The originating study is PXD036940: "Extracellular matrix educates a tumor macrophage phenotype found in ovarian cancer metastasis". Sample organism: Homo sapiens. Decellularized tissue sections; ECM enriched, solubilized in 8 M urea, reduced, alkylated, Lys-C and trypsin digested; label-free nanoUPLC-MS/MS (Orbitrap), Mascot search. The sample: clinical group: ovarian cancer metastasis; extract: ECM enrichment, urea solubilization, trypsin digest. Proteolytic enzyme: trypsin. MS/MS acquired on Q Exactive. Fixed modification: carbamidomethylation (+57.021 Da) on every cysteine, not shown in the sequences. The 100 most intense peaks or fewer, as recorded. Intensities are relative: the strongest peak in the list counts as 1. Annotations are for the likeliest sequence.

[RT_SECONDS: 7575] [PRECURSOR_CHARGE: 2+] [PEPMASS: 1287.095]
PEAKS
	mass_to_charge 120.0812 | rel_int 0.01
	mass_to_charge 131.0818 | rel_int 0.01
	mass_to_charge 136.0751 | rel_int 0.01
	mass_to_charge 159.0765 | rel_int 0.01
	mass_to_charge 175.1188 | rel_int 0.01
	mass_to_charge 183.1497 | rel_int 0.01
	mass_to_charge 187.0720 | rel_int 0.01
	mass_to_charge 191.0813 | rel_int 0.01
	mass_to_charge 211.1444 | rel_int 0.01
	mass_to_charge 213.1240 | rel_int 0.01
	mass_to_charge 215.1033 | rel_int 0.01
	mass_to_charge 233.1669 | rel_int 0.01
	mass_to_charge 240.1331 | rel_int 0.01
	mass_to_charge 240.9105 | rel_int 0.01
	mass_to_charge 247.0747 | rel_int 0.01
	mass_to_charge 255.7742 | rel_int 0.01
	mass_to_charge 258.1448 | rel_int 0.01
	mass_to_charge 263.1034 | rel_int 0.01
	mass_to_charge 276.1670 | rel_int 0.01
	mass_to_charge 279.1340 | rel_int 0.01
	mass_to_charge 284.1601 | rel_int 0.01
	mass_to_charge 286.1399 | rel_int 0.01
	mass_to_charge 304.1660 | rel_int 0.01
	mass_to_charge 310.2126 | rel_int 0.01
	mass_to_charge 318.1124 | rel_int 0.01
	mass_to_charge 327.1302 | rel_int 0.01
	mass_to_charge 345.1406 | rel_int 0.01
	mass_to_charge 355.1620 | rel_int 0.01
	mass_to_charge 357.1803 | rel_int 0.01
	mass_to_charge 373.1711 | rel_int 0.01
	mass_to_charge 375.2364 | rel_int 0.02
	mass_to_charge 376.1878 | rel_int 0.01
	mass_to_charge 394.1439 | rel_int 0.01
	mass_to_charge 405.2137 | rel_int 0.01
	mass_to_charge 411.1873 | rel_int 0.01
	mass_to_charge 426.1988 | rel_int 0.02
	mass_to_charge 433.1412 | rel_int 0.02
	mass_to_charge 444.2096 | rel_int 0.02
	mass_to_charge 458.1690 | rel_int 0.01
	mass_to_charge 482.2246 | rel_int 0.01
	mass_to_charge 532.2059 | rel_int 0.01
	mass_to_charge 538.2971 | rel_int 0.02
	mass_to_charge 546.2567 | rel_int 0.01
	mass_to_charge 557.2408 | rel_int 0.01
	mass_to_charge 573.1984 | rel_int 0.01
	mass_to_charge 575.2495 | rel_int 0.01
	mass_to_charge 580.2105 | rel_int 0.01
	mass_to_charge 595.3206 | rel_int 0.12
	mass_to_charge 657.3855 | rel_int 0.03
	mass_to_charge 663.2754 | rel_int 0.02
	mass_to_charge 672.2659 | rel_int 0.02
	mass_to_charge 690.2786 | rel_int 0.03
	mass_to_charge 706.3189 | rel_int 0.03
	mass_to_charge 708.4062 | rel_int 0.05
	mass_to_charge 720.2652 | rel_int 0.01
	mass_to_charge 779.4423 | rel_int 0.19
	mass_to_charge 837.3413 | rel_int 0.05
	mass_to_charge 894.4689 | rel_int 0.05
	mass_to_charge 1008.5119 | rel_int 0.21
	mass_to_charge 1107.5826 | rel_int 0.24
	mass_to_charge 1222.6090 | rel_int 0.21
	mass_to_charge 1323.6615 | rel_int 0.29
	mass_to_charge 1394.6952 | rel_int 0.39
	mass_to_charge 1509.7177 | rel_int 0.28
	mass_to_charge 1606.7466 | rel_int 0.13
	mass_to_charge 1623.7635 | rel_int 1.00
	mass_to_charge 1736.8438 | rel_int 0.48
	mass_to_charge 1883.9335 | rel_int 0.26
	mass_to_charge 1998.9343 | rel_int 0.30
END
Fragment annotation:
120.0812: Imm-F
131.0818: a_2
136.0751: Imm-Y
159.0765: b_2
175.1188: y_1
187.0720: internal-DA
215.1033: internal-VD
240.1331: b_3-H2O
247.0747: internal-MD
258.1448: b_3
263.1034: internal-DF
276.1670: y_2
286.1399: internal-AVD
318.1124: internal-DAM
355.1620: b_4-H2O
357.1803: internal-AVDA
373.1711: b_4
375.2364: y_3
376.1878: internal-DFI
394.1439: internal-MDF
405.2137: internal-ALGY
426.1988: b_5-H2O
433.1412: internal-DAMD
444.2096: b_5
538.2971: y_4
557.2408: b_6-H2O
575.2495: b_6
595.3206: y_5
672.2659: b_7-H2O
690.2786: b_7
708.4062: y_6
779.4423: y_7
837.3413: b_8
894.4689: y_8
1008.5119: y_9
1107.5826: y_10
1222.6090: y_11
1323.6615: y_12
1394.6952: y_13
1509.7177: y_14
1606.7466: y_15-NH3
1623.7635: y_15
1736.8438: y_16
1883.9335: y_17
1998.9343: y_18
What it could be:
* SAVDAMDFINDATDVNDALGYVTR | 99%
PTMs: none
Elemental formula: C109H169N29O41S
Calculated monoisotopic mass: 2572.1751 Da
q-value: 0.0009
Protein match: Collagen alpha-1(VI) chain (COL6A1, P12109)
Protein positions: 902-925
Organism: Homo sapiens